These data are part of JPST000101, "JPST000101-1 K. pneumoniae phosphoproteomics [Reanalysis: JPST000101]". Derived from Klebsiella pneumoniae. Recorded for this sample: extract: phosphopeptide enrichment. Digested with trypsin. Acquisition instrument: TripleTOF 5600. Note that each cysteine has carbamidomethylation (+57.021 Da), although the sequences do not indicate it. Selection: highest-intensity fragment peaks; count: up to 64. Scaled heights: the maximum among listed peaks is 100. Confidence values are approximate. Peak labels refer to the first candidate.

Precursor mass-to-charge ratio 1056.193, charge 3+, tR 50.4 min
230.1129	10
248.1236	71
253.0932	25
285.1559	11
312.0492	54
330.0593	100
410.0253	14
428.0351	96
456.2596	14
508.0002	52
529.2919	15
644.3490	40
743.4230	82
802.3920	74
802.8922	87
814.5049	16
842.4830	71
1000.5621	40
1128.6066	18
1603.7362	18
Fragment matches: 248.1236: y2+ +TQ | 644.3490: b6+ | 743.4230: b7+ +V | 842.4830: b8+ +V | 1000.5621: b10+ +SA | 529.2919: b11++ +G | 1128.6066: b12+ +A | 230.1129: y2-H2O+ | 1603.7362: y16-H2O+ | 456.2596: b9-H2O++ | 285.1559: int NGL
Match: RAGYPVVVSAGAGSTATSLSAQNSSSDNGLLTQ [toss-up]
Neutral mass: 3165.557 Da